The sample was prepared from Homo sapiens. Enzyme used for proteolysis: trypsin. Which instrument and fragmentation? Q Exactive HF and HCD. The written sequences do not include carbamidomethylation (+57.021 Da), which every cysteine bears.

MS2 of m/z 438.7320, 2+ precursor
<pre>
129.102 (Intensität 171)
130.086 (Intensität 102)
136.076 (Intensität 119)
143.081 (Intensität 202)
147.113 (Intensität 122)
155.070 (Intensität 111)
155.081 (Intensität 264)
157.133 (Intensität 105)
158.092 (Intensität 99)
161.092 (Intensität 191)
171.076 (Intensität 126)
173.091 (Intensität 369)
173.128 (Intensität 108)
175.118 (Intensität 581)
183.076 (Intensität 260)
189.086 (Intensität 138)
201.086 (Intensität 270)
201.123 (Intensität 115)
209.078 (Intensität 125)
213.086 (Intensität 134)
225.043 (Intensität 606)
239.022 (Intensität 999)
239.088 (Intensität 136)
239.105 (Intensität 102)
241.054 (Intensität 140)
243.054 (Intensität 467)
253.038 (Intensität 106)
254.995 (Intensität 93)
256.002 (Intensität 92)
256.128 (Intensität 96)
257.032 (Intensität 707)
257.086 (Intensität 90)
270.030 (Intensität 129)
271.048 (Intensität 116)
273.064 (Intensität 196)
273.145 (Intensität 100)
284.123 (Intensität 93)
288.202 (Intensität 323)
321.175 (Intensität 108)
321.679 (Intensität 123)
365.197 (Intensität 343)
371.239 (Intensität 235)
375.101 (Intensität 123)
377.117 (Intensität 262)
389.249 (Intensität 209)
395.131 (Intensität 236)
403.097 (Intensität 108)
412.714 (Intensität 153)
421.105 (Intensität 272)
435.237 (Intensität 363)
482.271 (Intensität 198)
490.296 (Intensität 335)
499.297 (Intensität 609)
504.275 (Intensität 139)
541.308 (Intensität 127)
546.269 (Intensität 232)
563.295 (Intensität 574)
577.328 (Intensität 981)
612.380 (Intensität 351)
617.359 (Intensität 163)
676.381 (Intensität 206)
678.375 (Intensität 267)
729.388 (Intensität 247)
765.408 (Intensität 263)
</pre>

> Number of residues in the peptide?
Peptide length = 7 residues.

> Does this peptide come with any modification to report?
Yes, the following: oxidation on M5.

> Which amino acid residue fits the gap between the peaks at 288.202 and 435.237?
A residue mass of 147.035, that of methionine (M) with oxidation, matches the observed gap of 147.035.

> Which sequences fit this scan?
EALQM(ox)LR
Certainty: near certain, 99%
Other candidates: n/a

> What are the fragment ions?
175.118	y1
288.202	y2
435.237	y3
563.295	y4
676.381	y5
201.086	b2
158.092	y1-NH3
371.239	y3-CH4SO
499.297	y4-CH4SO
546.269	y4-NH3
612.380	y5-CH4SO
183.076	b2-H2O
173.091	a2